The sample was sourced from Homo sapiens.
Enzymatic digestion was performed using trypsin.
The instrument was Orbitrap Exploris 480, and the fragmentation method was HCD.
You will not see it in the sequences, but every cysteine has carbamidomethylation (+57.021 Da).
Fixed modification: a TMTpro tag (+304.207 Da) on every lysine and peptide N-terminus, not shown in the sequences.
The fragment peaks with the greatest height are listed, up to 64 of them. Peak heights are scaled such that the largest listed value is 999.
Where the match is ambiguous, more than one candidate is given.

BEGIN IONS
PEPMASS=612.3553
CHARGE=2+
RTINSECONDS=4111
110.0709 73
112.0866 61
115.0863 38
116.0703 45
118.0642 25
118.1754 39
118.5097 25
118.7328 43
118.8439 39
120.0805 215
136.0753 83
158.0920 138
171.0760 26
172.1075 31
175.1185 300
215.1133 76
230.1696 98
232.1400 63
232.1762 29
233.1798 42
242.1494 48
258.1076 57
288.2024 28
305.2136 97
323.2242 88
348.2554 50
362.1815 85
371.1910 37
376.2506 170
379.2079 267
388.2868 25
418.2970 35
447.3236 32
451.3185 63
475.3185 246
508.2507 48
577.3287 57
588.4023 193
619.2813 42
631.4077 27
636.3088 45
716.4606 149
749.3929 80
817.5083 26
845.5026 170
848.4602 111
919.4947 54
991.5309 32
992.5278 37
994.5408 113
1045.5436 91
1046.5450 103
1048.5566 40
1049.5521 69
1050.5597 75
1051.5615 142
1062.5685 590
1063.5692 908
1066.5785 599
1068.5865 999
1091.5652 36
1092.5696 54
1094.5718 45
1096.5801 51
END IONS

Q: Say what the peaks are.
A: 112.09 [Imm-R-NH3]; 120.08 [Imm-F]; 158.09 [y1-NH3+]; 175.12 [y1+]; 215.11 [y2-NH3+]; 232.14 [y2+]; 305.21 [intact tag]; 348.26 [a1+]; 362.18 [y3-NH3+]; 371.19 [int(LQE)]; 376.25 [b1+]; 379.21 [y3+]; 447.32 [a2+]; 475.32 [b2+]; 508.25 [y4+]; 588.40 [b3+]; 619.28 [y5-NH3+]; 636.31 [y5+]; 716.46 [b4+]; 749.39 [y6+]; 817.51 [a5+]; 845.50 [b5+]; 848.46 [y7+]

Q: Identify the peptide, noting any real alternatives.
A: AVLQEFGR [high, 99%]

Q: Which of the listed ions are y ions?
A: y1, y2, y3, y4, y5, y6 and y7.